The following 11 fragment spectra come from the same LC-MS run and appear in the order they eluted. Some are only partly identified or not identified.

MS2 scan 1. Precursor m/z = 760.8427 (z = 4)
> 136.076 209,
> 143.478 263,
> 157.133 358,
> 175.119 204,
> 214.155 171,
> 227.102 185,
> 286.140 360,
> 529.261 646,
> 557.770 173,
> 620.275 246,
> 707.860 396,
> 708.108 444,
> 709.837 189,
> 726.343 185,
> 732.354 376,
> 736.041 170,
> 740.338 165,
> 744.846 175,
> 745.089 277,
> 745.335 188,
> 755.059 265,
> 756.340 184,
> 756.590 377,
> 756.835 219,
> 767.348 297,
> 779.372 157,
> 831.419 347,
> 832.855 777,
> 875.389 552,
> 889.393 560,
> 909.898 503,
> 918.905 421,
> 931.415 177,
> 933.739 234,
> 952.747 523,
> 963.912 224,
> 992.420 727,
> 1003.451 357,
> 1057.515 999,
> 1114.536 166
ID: (cam)-RALTSDDDRPYADTDSM(ox)PEVDLDVDR (less likely, 10%) or RALTSDDD(cam)RPYADTDSM(ox)PEVDLDVDR (less likely, 10%) or RALTSD(cam)DDRPYADTDSM(ox)PEVDLDVDR (less likely, 10%) or RALTSDD(cam)DRPYADTDSM(ox)PEVDLDVDR (less likely, 10%)
Explained peaks for the first candidate: 1057.515 y9, 992.420 b17²⁺, 529.261 y9²⁺, 875.389 b15²⁺, 909.898 b16-H2O²⁺, 918.905 b16²⁺, 756.590 precursor-NH3⁴⁺, 732.354 y6, 831.419 y7, 767.348 b13²⁺, 756.835 precursor-NH3⁴⁺+i, 136.076 immonium Y, 175.119 y1, 709.837 b12²⁺, 745.335 y13-H2O²⁺, 227.102 internal PE, 756.340 precursor-H2O⁴⁺, 931.415 b8, 744.846 precursor-CH4SO⁴⁺

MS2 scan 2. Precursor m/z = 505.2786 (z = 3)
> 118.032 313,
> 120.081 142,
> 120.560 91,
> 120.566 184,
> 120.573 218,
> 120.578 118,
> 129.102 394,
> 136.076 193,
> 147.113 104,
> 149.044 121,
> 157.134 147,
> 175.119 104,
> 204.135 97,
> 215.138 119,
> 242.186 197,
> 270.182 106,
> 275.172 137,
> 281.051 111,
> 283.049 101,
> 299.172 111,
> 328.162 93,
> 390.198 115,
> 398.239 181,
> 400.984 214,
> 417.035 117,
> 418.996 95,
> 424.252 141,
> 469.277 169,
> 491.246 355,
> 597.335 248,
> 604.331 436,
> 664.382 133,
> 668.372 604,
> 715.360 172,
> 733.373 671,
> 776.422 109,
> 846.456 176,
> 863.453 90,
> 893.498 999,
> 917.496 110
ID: (cam)-VLQAQALELTDAGK (more likely than not, 75%)
Explained peaks: 733.373 y7, 668.372 b6, 604.331 y6, 129.102 a1, 491.246 y5, 597.335 b5, 242.186 a2, 398.239 b3, 846.456 y8, 715.360 y7-H2O, 469.277 b4, 275.172 y3, 215.138 internal LT, 390.198 y4, 917.496 y9, 270.182 b2, 147.113 y1, 204.135 y2, 328.162 internal QAQ

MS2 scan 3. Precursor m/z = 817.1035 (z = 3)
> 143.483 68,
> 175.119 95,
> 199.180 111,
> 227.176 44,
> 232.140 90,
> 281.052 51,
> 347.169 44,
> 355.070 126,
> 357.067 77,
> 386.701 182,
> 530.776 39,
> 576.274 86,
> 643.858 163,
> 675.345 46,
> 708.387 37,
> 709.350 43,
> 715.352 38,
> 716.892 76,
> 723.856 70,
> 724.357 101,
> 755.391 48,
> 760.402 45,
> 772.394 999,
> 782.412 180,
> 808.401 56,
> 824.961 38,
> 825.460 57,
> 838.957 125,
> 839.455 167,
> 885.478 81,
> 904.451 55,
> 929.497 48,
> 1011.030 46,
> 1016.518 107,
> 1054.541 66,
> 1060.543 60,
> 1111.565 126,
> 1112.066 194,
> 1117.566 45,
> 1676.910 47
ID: LIETSMPTVLSMLFNTEPLRR isolated at M+1 (more likely than not, 65%)
Explained peaks: 772.394 b7, 1112.066 y19²⁺+i, 839.455 y14²⁺+i, 1111.565 y19²⁺, 838.957 y14²⁺, 199.180 a2, 175.119 y1, 885.478 y7, 1676.910 y14, 675.345 b6, 227.176 b2

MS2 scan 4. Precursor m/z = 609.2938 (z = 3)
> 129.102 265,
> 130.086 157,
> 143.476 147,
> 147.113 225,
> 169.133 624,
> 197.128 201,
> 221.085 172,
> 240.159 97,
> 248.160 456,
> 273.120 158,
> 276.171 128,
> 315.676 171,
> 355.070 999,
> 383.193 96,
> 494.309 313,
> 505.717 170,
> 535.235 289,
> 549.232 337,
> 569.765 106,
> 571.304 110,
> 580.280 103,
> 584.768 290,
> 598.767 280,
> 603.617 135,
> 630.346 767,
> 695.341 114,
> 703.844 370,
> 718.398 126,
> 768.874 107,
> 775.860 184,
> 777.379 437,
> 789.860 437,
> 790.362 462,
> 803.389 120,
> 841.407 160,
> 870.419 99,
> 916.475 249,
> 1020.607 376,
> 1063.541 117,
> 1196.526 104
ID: SGQFPVIENSVPVGETK with a calcium ion in place of two protons (+37.947 Da) (unlocalised) (about even, 40%)
Explained peaks: 630.346 y6, 248.160 y2, 777.379 y14²⁺, 703.844 y13²⁺, 129.102 y1-H2O, 147.113 y1, 315.676 y6²⁺, 841.407 y15²⁺, 273.120 b3, 130.086 y1-NH3, 603.617 precursor-NH3³⁺, 768.874 y14-NH3²⁺, 1196.526 b11, 580.280 y16³⁺, 383.193 internal PVGE

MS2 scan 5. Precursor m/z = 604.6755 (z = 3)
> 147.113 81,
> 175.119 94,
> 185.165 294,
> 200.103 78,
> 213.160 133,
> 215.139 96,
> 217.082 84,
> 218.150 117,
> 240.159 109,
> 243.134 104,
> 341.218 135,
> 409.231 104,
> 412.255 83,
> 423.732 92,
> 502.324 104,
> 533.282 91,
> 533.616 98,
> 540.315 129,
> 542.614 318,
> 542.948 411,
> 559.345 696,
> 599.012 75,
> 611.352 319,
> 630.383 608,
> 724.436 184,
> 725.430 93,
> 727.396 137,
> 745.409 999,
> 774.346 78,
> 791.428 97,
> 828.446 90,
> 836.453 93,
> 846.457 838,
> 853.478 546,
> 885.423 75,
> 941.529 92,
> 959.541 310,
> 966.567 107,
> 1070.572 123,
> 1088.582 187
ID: VLQAQALELTDAGKAK(fo)K (about even, 40%) or VLQAQALELTDAGK(fo)AKK (less likely, 35%)
Explained peaks for the first candidate: 853.478 b8, 611.352 b6, 959.541 y9, 185.165 a2, 1088.582 y10, 724.436 b7, 341.218 b3, 213.160 b2, 540.315 b5, 1070.572 y10-H2O, 966.567 b9, 243.134 internal LE, 791.428 y15-H2O²⁺, 215.139 internal LT, 836.453 b8-NH3, 941.529 y9-H2O, 423.732 y8²⁺, 217.082 internal TD, 412.255 b4, 147.113 y1, 200.103 internal QA

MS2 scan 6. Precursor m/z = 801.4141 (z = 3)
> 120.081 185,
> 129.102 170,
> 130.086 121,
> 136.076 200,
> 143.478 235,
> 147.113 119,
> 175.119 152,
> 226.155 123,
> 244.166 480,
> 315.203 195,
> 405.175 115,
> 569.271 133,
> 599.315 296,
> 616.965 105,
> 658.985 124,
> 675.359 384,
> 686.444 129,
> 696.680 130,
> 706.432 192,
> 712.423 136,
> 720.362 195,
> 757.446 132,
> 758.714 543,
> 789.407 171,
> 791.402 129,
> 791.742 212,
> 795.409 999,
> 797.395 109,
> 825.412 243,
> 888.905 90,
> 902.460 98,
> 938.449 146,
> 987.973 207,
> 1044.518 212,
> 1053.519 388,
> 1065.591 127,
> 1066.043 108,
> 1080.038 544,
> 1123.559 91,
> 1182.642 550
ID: no peptide assigned

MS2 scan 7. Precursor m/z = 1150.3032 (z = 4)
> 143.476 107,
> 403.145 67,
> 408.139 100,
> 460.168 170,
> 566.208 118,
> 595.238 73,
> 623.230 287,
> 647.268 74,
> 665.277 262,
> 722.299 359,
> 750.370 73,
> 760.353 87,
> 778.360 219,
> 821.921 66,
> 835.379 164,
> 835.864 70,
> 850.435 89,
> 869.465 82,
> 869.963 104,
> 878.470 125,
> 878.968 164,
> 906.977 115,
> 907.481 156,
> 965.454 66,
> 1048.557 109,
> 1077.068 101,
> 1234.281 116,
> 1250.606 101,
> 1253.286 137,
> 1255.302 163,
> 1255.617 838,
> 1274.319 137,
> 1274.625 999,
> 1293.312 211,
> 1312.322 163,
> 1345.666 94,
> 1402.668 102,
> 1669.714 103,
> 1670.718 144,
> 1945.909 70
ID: not identified

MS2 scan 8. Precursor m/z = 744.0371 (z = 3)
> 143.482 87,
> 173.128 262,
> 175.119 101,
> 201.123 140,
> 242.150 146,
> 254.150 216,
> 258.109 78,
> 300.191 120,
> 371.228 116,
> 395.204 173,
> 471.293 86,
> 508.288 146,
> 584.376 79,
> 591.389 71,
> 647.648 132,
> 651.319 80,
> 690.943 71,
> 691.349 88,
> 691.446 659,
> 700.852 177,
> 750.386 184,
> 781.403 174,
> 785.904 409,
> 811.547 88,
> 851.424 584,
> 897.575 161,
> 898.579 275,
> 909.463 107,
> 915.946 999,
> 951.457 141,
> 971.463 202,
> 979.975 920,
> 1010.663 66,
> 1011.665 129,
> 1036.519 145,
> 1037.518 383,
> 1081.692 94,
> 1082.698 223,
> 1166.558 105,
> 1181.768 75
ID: ASIQEMAVVLEGAQC(cam)IIGYR and a sodium ion in place of a proton (+21.982 Da), position not fixed by the fragments (highly likely, 90%)
Explained peaks: 915.946 y16²⁺, 979.975 y17²⁺, 851.424 y15²⁺, 785.904 y14²⁺, 1037.518 y9, 173.128 internal SI-CO, 254.150 b3-H2O, 971.463 y17-NH3²⁺, 750.386 y13²⁺, 700.852 y12²⁺, 781.403 y6, 395.204 y3, 242.150 internal IQ, 508.288 y4, 1036.519 y18²⁺, 201.123 internal SI, 909.463 y7, 175.119 y1, 691.349 y18³⁺, 651.319 y11²⁺, 258.109 internal QE

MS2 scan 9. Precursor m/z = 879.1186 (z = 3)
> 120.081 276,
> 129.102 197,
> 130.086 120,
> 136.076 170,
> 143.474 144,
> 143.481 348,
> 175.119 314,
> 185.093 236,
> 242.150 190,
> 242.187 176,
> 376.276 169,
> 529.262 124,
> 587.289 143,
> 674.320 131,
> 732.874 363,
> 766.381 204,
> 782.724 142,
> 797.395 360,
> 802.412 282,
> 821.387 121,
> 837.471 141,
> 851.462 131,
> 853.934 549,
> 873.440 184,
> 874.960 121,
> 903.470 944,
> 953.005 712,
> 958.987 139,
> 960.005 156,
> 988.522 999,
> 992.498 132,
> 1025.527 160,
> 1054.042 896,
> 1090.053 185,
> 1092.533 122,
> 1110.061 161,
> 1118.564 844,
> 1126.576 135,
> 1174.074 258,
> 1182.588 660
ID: ASIQEMAVVLEGAQC(cam)IIGYRVD(cam)R (less likely, 35%)
Explained peaks: 988.522 y17²⁺, 903.470 y15²⁺, 1054.042 y18²⁺, 1118.564 y19²⁺, 953.005 y16²⁺, 1182.588 y20²⁺, 853.934 y14²⁺, 732.874 y12²⁺, 797.395 y13²⁺, 175.119 y1, 1174.074 y20-NH3²⁺, 242.150 internal IQ, 873.440 precursor-NH3³⁺, 136.076 immonium Y, 1110.061 y19-NH3²⁺, 1025.527 b10-NH3, 529.262 b5

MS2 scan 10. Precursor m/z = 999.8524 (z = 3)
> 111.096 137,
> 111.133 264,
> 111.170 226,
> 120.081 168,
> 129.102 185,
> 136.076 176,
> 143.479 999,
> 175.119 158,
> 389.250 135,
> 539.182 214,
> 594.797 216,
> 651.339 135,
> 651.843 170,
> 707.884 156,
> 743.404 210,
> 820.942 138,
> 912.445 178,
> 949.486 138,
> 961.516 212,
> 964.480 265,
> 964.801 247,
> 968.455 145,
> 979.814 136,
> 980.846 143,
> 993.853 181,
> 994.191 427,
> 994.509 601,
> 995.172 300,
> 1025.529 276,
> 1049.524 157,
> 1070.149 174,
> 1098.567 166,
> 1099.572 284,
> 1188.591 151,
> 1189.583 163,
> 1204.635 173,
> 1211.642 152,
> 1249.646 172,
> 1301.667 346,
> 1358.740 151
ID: DRPSVEEVIYLLAATELVH(cam)VDSDKNK (less likely, 20%) or DRPSVEEVIYLLAATELVHVDSD(cam)KNK (less likely, 10%) or DRPSVEEVIYLLAATELVHVD(cam)SDKNK (less likely, 5%)
Explained peaks for the first candidate: 994.191 precursor-NH3³⁺, 1301.667 b11, 1025.529 b9, 594.797 b10²⁺, 961.516 y25³⁺, 743.404 b13²⁺, 129.102 y1-H2O, 993.853 precursor-H2O³⁺, 912.445 b8, 136.076 immonium Y, 651.843 b11²⁺+i, 1098.567 y9, 707.884 b12²⁺, 1211.642 y10, 1188.591 b10, 820.942 b15-NH3²⁺, 651.339 b11²⁺, 389.250 y3

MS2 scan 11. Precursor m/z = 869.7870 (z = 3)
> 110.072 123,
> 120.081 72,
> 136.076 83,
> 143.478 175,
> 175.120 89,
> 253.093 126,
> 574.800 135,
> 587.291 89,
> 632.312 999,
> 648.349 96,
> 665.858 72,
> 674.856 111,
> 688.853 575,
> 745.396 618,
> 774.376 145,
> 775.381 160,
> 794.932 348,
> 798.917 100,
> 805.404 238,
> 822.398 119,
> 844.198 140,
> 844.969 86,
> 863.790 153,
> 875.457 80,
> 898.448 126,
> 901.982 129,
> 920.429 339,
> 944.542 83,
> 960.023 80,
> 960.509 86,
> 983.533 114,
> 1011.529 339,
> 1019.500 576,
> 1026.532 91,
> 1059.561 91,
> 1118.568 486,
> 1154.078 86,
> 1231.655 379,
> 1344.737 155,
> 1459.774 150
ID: (ac)-REFYFLIHDILVVDSLEEATR (less likely, 25%)
Explained peaks: 632.312 b9²⁺, 745.396 b11²⁺, 1019.500 y9, 688.853 b10²⁺, 1118.568 y10, 1231.655 y11, 794.932 b12²⁺, 920.429 y8, 1011.529 b7, 805.404 y7, 1344.737 y12, 863.790 precursor-H2O³⁺, 1459.774 y13, 574.800 b8²⁺, 901.982 b14²⁺, 253.093 internal HD, 898.448 b6, 110.072 immonium H, 983.533 a7, 798.917 y14²⁺, 175.120 y1, 136.076 immonium Y, 120.081 immonium F

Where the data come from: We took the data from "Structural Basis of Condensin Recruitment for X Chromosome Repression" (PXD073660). Organism: Caenorhabditis elegans. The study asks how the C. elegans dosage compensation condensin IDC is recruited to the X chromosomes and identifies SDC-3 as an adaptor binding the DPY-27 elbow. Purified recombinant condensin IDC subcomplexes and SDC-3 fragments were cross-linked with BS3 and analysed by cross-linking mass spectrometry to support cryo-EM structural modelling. Sample conditions: treatment: BS3 cross-linking; dose: 0.5 mM BS3; extract: in-gel trypsin digest of cross-linked bands. Digestion enzyme: trypsin. Instrument: Orbitrap Ascend.